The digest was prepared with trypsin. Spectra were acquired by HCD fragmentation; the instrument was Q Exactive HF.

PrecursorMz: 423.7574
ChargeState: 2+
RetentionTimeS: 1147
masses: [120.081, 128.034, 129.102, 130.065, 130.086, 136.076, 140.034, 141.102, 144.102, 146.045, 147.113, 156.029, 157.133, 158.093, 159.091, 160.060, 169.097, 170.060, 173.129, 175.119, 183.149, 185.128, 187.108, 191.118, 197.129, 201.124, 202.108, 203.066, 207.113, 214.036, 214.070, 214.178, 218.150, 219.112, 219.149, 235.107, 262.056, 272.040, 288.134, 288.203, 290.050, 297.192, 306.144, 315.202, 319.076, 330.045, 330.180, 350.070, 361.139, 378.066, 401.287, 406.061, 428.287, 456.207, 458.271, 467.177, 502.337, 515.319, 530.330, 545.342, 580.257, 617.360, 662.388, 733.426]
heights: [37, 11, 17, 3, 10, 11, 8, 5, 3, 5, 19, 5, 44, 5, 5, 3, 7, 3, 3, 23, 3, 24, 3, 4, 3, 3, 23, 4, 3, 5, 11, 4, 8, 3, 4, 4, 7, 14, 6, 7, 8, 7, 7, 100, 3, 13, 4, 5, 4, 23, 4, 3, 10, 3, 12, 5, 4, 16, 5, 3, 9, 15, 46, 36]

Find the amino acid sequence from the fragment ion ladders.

With a charge of 2+, the precursor at m/z 423.7574 amounts to 845.500 Da as a neutral molecule.

y ladder from the C-terminus, baseline water + proton = 19.018:
y1 147.113: +128.095 = K
y2 218.150: +71.037 = A
y3 315.202: +97.052 = P
y4 428.287: +113.085 = L/I
y5 515.319: +87.032 = S
y6 662.388: +147.069 = F
y7 733.426: +71.038 = A
The last y ion falls 113.08 short of MH+, which corresponds to L/I

Match = IAFSLPAK, mass (calc.) = 845.501 Da. Note that the steps do not separate L from I.

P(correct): 0.99
Labelled peaks: 120.081 immonium F | 129.102 y(1)-H2O | 130.086 y(1)-NH3 | 141.102 int(PA-CO) | 147.113 y(1) | 157.133 a(2) | 169.097 int(PA) | 185.128 b(2) | 191.118 int(AF-CO) | 201.124 y(2)-NH3 | 207.113 int(FS-CO) | 218.150 y(2) | 219.112 int(AF) | 235.107 int(FS) | 288.134 int(AFS-H2O) | 297.192 y(3)-H2O | 306.144 int(AFS) | 315.202 y(3) | 428.287 y(4) | 515.319 y(5) | 662.388 y(6) | 733.426 y(7)